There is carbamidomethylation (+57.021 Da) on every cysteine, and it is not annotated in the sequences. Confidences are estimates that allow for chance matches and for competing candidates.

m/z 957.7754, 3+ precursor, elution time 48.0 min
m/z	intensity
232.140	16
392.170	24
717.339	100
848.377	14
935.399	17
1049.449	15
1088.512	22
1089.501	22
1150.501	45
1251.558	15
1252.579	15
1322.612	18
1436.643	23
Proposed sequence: MTAEGRLEEAYALSQATNSMPEVCGR [90%]
Elemental formula: C117H191N35O43S3
Precursor mass error: +1.6 ppm
Matched intensity: 89%
Bond coverage: 11 of 25
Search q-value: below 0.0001
From protein: Glutamate synthase (NADPH) small chain GltD (gltD, A0A0H3CCY2)
Residues: 71-96
Order taken from the database: M1-A10, S14-A16, P21-V23, G25-R26
Interpreted peaks:
m/z 232.140: y2+
m/z 392.170: y3+
m/z 717.339: y6+
m/z 848.377: y7+
m/z 935.399: y8+
m/z 1049.449: y9+
m/z 1088.512: b10+
m/z 1150.501: y10+
m/z 1251.558: b11+
m/z 1322.612: b12+
m/z 1436.643: y13+

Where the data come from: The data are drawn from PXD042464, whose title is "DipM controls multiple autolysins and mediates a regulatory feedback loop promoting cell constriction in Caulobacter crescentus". This one is from Caulobacter vibrioides. The sample: strain: NA1000 derivative; material: cells; extract: anti-FLAG co-immunoprecipitation after formaldehyde crosslinking. For digestion, trypsin was used. Spectra were acquired by HCD fragmentation; the instrument was Q Exactive Plus.